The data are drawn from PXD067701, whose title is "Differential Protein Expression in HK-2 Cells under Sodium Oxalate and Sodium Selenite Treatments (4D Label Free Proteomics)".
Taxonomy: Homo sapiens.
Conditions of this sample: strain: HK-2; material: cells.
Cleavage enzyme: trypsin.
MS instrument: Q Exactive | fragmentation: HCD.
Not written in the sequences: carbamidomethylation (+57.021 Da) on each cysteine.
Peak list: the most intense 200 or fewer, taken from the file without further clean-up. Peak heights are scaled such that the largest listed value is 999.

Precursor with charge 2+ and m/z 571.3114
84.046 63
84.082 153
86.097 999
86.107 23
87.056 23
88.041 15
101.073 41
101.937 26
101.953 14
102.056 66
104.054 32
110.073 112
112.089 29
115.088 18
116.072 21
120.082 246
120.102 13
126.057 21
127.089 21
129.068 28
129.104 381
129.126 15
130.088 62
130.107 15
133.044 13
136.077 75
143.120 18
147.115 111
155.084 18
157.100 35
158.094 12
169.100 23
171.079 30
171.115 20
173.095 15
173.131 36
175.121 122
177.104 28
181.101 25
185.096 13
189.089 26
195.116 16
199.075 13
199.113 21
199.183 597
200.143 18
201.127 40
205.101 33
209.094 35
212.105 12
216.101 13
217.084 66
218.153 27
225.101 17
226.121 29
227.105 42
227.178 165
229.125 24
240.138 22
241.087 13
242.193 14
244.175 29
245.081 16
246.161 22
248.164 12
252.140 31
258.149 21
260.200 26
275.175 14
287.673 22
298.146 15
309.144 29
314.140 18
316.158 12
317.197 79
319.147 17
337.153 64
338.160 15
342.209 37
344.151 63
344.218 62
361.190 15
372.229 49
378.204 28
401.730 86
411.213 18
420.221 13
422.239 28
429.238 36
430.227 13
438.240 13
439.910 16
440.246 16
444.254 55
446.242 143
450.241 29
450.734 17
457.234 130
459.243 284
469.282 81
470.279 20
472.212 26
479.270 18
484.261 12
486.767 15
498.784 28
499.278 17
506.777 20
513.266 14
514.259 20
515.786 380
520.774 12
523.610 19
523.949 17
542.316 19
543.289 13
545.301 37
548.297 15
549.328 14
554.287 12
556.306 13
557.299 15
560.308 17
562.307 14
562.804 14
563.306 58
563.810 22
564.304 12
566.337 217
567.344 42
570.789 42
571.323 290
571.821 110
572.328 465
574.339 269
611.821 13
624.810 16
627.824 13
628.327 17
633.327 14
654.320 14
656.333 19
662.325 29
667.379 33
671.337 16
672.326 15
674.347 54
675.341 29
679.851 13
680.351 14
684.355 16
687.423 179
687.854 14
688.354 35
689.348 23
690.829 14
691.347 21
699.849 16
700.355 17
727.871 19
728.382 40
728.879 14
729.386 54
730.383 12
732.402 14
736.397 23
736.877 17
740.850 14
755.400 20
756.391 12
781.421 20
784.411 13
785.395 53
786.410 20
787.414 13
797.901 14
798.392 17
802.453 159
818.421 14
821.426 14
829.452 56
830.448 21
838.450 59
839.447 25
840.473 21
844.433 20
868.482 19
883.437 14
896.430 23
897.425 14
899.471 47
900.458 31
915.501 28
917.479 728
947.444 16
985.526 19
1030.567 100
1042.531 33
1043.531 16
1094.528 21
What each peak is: immonium Q-NH3 84.046, immonium K-NH3 84.082, immonium N 87.056, immonium Q 101.073, immonium F 120.082, a2 129.104, y1-NH3 130.088, a2 iso1 130.107, y1 147.115, b2 157.100, y2-NH3 258.149, y2 275.175, b4 361.190, y3 372.229, y8-NH3++ 411.213, y4 469.282, y9-H2O++ 484.261, y10-NH3++ 513.266, parent-H2O++ 562.307, parent-NH3++ 562.804, y5 566.337, y5 iso1 567.344, y6 667.379, y7 781.421, y8-NH3 821.426, y8 838.450, y8 iso1 839.447, y9 985.526, y10 1042.531, y10 iso1 1043.531
Suggested sequence: VGFGNTPPPQK
P(correct): 98%
Mods: none
Formula: C52H80N14O15
Cleavages seen: 10 of 10
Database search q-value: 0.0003
Source protein: ADP-ribosylation factor GTPase-activating protein 1 (ARFGAP1, Q8N6T3)
Protein's organism: Homo sapiens
Neutral mass: 1140.608 Da
Termini: one end was not made by the enzyme
Residues the ladder does not order: none